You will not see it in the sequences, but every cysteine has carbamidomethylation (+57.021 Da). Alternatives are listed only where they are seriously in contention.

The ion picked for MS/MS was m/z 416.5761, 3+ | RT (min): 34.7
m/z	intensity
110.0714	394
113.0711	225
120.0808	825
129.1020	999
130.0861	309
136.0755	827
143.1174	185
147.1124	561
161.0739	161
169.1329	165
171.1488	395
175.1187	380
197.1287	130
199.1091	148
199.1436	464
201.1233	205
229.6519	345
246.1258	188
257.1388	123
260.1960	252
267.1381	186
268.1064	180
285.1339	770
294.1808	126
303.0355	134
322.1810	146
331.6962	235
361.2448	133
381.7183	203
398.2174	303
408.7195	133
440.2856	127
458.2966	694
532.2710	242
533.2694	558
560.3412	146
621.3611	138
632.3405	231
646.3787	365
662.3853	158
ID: FHITKYPTLK
Match probability: 99%
Modifications: none; Precursor mass error: -0.7 ppm; Intensity explained: 56%; Bonds covered: 7 of 9; Neutral mass: 1246.706 Da; Residues whose order the peaks leave open: F1-H2, T4-K5
Annotated peaks:
imm(H)	110.0714
imm(F)	120.0808
y1-H2O	129.1020
y1-NH3	130.0861
imm(Y)	136.0755
y1	147.1124
int. PT	199.1091
y4 2+	229.6519
a2	257.1388
y2	260.1960
b2	285.1339
y3	361.2448
b3	398.2174
y4-H2O	440.2856
y4	458.2966
y5	621.3611

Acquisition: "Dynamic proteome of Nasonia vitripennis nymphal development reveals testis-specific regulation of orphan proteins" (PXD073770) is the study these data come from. This one is from Nasonia vitripennis. Protease: trypsin. The mass spectrometer used for acquisition was Q Exactive HF.